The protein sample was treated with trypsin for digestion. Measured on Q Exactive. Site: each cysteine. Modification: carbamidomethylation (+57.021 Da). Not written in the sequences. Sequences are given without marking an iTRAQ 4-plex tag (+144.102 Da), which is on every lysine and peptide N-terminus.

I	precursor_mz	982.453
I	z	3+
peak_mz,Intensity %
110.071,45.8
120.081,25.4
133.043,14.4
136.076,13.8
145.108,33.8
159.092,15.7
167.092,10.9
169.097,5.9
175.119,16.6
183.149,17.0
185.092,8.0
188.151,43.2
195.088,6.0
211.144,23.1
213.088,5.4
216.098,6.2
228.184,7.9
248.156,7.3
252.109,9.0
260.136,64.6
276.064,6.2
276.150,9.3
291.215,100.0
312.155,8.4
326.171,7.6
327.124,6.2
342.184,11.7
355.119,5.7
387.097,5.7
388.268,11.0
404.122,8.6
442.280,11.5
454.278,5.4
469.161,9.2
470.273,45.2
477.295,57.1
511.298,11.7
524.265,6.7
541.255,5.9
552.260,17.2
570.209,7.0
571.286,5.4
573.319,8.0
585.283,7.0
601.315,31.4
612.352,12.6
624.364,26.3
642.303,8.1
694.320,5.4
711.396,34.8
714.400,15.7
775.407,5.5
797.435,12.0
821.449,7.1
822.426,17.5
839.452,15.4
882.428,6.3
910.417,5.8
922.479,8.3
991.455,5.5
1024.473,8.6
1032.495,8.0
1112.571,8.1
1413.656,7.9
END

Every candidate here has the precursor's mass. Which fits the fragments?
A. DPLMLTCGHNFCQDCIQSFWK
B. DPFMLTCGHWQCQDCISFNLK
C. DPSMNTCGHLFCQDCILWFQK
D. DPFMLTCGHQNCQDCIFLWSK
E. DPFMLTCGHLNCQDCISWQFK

Candidate A, DPLMLTCGHNFCQDCIQSFWK.

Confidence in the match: 99%
Peak labels:
110.071	Imm-H
120.081	Imm-F
133.043	Imm-C(cam)
145.108	cleaved tag
159.092	Imm-W
167.092	internal GH-28
183.149	internal PL-28
195.088	internal GH
211.144	internal PL
216.098	internal QS
252.109	internal HN
260.136	b1
276.064	internal DC
291.215	y1
342.184	internal PLM
355.119	internal CGH
404.122	internal CQD
442.280	a3
469.161	internal CGHN
470.273	b3
477.295	y2
573.319	a4
585.283	b9^2
601.315	b4
624.364	y3
642.303	b10^2
711.396	y4
714.400	b5
797.435	b6-18
821.449	y5-18
822.426	y5-17
839.452	y5
1032.495	b8
1112.571	y7
1413.656	b11-17